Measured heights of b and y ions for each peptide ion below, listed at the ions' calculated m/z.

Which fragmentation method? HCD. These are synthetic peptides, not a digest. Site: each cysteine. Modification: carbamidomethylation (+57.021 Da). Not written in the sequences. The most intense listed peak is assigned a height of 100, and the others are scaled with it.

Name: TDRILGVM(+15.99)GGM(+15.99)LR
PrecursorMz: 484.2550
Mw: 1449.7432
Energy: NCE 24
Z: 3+
mz: [175.12,275.14,288.20,328.69,348.66,373.18,378.22,398.20,426.71,435.24,451.74,483.25,486.27,492.26,549.28,599.35,617.84,656.37,675.36,696.32,755.44,852.41]
intensity: [5,1,2,3,57,4,10,9,3,2,7,2,10,12,100,20,7,61,5,54,86,4]
assignment: ["y_1","y_5^2","y_2","b_6^2","y_6^2","b_3","b_7^2","y_7^2","y_8^2","y_3","b_8^2","y_9^2","b_4","y_4","y_5","b_5","y_11^2","b_6","y_12^2","y_6","b_7","y_8"]

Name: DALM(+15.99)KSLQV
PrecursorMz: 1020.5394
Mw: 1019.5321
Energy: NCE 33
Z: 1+
mz: [187.07,246.14,300.16,447.19,574.36,662.32,721.39,775.40]
intensity: [21,9,100,58,45,40,10,17]
assignment: ["b_2","y_2","b_3","b_4","y_5","b_6","y_6","b_7"]

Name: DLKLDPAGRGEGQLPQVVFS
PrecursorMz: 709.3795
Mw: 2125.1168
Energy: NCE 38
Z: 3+
mz: [106.05,229.12,253.12,352.19,357.21,470.30,576.80,585.32,605.31,669.34,676.37,682.38,725.89,774.41,810.44,838.44,887.98,1337.68,1450.76]
intensity: [6,11,74,2,21,33,2,44,2,79,3,6,100,12,3,63,9,7,4]
assignment: ["y_1","b_2","y_2","y_3","b_3","b_4","b_11^2","b_5","b_12^2","b_13^2","y_6","b_6","b_14^2","b_15^2","b_8","b_16^2","b_17^2","b_13","b_14"]

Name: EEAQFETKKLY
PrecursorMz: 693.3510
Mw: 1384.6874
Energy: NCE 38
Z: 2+
mz: [182.08,259.09,295.17,330.13,423.26,458.19,464.76,551.36,605.26,652.40,781.45,928.51,1091.54,1127.61]
intensity: [46,100,26,21,57,11,6,21,5,18,11,22,5,3]
assignment: ["y_1","b_2","y_2","b_3","y_3","b_4","y_7^2","y_4","b_5","y_5","y_6","y_7","b_9","y_9"]

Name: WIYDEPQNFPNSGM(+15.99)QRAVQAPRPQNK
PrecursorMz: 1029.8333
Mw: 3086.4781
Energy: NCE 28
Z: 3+
mz: [300.17,463.23,578.26,632.87,707.30,798.92,810.46,842.44,938.52,947.99,1021.52,1078.54,1142.57,1191.10,1193.53,1255.62,1313.13,1394.66]
intensity: [61,10,13,3,27,5,5,5,5,80,28,22,7,100,8,13,21,26]
assignment: ["b_2","b_3","b_4","y_11^2","b_5","y_14^2","y_7","y_15^2","y_8","y_17^2","y_18^2","y_19^2","y_20^2","y_21^2","b_9","y_22^2","y_23^2","y_24^2"]